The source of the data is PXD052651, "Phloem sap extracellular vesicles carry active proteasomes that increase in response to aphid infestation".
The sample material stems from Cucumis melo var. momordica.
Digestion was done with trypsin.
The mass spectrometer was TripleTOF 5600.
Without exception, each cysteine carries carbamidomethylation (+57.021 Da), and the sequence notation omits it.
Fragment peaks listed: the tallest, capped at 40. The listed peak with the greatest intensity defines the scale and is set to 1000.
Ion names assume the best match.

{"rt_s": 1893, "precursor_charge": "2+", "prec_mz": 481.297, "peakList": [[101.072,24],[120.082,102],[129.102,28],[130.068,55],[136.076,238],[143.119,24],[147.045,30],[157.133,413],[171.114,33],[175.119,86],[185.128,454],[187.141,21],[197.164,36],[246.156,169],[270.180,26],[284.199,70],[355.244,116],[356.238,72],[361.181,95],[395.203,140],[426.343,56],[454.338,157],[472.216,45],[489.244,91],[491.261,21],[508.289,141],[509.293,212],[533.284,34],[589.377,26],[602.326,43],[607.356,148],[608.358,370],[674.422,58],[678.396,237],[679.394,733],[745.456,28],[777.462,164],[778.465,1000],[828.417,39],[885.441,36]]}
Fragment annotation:
- 175.119: y1
- 395.203: y3
- 508.289: y4
- 607.356: y5
- 678.396: y6
- 777.462: y7
- 185.128: b2
- 284.199: b3
- 491.261: y4-NH3
- 157.133: a2
- 270.180: int VAV
- 136.076: Y immonium
Best candidate: AIVAVLGYR (confident)
Molecular formula: C45H76N12O11 | Theoretical neutral mass: 960.5757 Da | Matched intensity: 36% | Bond coverage: 6 of 8 | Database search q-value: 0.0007 | Stretches of unproven order: A1-I2, G7-Y8